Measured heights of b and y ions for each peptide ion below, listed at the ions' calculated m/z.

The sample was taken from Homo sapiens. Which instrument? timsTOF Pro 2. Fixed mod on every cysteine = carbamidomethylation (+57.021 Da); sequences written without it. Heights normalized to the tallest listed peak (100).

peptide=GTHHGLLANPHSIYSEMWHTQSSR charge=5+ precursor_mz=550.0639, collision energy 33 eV
490.216:26.37% = b5
578.289:37.21% = y5
603.300:68.21% = b6
624.775:100.00% = y10++
715.348:37.99% = y6
806.365:43.41% = y13++

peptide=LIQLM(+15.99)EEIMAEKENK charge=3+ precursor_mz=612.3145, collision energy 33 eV
227.175:100.00% = b2
355.234:72.41% = b3
390.198:28.96% = y3
518.293:93.80% = y4
610.795:13.79% = y10++
647.336:35.18% = y5
684.313:72.41% = y11++
718.373:68.26% = y6
740.855:71.04% = y12++
804.884:77.93% = y13++
849.413:44.14% = y7
861.426:49.66% = y14++
873.439:45.51% = b7
962.498:24.13% = y8
986.523:44.14% = b8
1091.540:48.97% = y9
1220.583:56.54% = y10
1367.618:56.54% = y11
1480.702:35.18% = y12

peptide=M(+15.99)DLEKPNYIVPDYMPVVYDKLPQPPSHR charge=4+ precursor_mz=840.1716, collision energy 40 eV
376.154:56.05% = b3
409.717:75.15% = y7++
422.697:50.34% = b7++
504.229:100.00% = b8++
505.196:38.84% = b4
560.771:56.69% = b9++
593.315:43.31% = y5
610.305:38.21% = b10++
633.291:22.92% = b5
669.352:53.52% = y11++
716.345:66.26% = b12++
721.374:33.13% = y6
768.420:72.61% = y13++
816.946:62.40% = y14++
818.427:5.73% = y7
863.397:55.42% = b14++
882.467:36.30% = y15++
931.511:40.14% = y8
963.998:44.58% = y16++
1007.450:53.52% = b8
1021.512:40.77% = y17++
1059.606:27.39% = y9
1070.038:45.85% = y18++
1092.523:15.28% = b18++
1119.572:57.32% = y19++
1120.534:6.37% = b9
1174.633:23.57% = y10
1219.603:5.73% = b10
1270.626:38.21% = b21++
1337.696:29.93% = y11
1436.765:28.03% = y12

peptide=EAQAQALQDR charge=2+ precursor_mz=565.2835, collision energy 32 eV
329.146:52.49% = b3
418.204:76.56% = y3
531.289:62.94% = y4
602.326:100.00% = y5
712.362:15.43% = b7
730.384:65.43% = y6
801.421:77.78% = y7
929.480:46.29% = y8

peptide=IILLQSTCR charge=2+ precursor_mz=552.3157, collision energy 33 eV
227.175:81.54% = b2
340.259:82.52% = b3
651.288:60.21% = y5
764.372:47.58% = y6
877.456:100.00% = y7
990.540:53.42% = y8

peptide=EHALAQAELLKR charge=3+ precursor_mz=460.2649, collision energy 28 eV
265.195:100.00% = y4++
267.109:61.82% = b2
303.214:20.75% = y2
338.146:37.77% = b3
365.235:45.24% = y6++
416.298:35.28% = y3
425.706:41.50% = b8++
451.230:17.43% = b4
464.782:34.86% = y8++
521.324:42.75% = y9++
522.267:30.30% = b5
529.382:49.39% = y4
556.843:44.41% = y10++
625.372:32.37% = y11++
650.326:40.26% = b6
658.425:16.19% = y5
721.363:37.35% = b7
729.462:49.80% = y6
850.405:22.41% = b8
857.520:30.71% = y7
928.557:24.90% = y8
1041.641:17.43% = y9
1076.573:9.96% = b10

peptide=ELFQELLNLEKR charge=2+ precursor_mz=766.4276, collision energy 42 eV
390.202:53.27% = b3
518.261:47.44% = b4
545.341:38.70% = y4
647.304:39.40% = b5
659.383:60.60% = y5
772.468:100.00% = y6
873.472:49.63% = b7
885.552:34.30% = y7
987.515:27.73% = b8
1014.594:44.53% = y8
1142.653:28.47% = y9
1289.721:30.66% = y10

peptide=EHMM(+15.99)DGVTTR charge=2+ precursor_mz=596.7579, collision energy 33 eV
267.109:97.12% = b2
398.149:73.10% = b3
533.304:82.71% = y5
648.331:59.62% = y6
660.212:100.00% = b5
795.367:58.64% = y7
926.407:62.50% = y8

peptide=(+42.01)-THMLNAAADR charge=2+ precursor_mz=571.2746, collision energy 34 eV
281.124:42.26% = b2
361.183:47.88% = y3
412.165:48.58% = b3
432.220:38.04% = y4
503.257:39.43% = y5
525.249:82.37% = b4
617.300:47.19% = y6
639.292:41.55% = b5
710.329:100.00% = b6
730.384:55.62% = y7
852.403:37.33% = b8
861.425:54.93% = y8
998.484:38.04% = y9

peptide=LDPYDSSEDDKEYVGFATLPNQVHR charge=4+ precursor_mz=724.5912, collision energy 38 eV
229.118:31.32% = b2
375.704:45.46% = y6++
411.246:25.93% = y3
432.246:34.01% = y7++
591.823:48.49% = y10++
620.333:28.27% = y11++
653.348:25.59% = y5
669.867:28.27% = y12++
691.293:19.19% = b6
750.401:100.00% = y6
751.399:26.61% = y13++
815.920:25.93% = y14++
828.849:31.64% = b14++
863.485:20.87% = y7
907.368:15.82% = b8
937.481:17.18% = y16++
964.532:18.52% = y8
1035.569:25.59% = y9
1073.479:19.19% = b19++
1137.422:29.64% = b10
1204.062:24.24% = y21++
1239.659:11.11% = y11